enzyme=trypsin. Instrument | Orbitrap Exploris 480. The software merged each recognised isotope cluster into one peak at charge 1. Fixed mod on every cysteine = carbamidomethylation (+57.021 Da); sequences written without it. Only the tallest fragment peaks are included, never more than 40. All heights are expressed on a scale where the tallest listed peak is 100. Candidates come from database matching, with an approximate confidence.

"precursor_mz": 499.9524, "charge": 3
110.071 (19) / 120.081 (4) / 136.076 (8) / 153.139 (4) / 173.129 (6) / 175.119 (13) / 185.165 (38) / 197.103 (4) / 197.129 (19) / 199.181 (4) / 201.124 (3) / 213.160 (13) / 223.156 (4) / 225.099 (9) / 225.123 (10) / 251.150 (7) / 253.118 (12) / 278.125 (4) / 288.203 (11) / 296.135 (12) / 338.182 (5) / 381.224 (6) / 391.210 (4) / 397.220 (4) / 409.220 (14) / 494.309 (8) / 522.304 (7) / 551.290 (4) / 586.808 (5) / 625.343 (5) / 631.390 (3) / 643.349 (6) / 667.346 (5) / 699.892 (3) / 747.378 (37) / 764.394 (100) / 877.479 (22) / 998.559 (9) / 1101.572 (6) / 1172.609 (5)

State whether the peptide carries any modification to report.
None to report.

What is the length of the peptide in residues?
It has 13 residues.

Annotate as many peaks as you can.
mz,ion
175.12,y1 +R
288.20,y2 +L
667.35,y5 +SYE
764.39,y6 +P
877.48,y7 +L
1101.57,y9 +SH
551.29,y9^2+
1172.61,y10 +A
586.81,y10^2+
643.35,y11^2+ +I
699.89,y12^2+ +L
213.16,b2 +VL
185.17,a2
197.10,int(SH-28)
223.16,int(HL-28)
225.10,int(SH)
251.15,int(HL)
278.13,int(ASH-18)
296.14,int(ASH)
338.18,int(SHL)
409.22,int(IASH)
110.07,Imm-H
136.08,Imm-Y

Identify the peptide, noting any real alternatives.
- VLIASHLPSYELR	confident, 99%

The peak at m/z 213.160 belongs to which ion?
That peak, m/z 213.160, is b2: the first 2 residues (VL), charge 1+.

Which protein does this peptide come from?
Acetyl-CoA carboxylase 1 (ACACA, Q13085), residues 1084 to 1096.